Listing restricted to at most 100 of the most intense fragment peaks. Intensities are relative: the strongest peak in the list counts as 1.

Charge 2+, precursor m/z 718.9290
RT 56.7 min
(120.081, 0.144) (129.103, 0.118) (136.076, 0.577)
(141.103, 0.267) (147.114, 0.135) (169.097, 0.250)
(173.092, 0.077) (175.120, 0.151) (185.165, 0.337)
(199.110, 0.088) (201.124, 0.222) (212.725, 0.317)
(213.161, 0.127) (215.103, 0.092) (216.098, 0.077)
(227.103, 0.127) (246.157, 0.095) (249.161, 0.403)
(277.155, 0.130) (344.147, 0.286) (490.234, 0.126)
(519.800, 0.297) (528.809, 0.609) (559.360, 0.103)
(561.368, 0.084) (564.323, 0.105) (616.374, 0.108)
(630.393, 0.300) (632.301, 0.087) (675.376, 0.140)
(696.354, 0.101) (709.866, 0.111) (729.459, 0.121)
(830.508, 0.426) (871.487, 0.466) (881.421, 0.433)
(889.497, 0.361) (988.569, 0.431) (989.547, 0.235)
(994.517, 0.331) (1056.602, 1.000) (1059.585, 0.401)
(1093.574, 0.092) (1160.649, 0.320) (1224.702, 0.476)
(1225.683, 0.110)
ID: VLPAPETVATLAVR [99%]
Chemical formula: C65H113N17O19
Bond coverage: 8 of 13
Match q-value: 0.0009
Source protein: Glycolate oxidase, subunit GlcE (glcE, Q579R4)
Location: 182-195
Annotation: y1+ = 175.12, a2+ = 185.17, b2+ = 213.16, y10-H2O++ = 519.80, y10++ = 528.81, y5+ = 559.36, y11++ = 564.32, y6+ = 630.39, y7+ = 729.46, y8+ = 830.51, y10+ = 1056.60, y12+ = 1224.70

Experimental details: Sampled organism(s): Brucella abortus. Sample details: strain: 104-M; material: cells. Cleaved with trypsin. Instrument for these spectra: Q Exactive.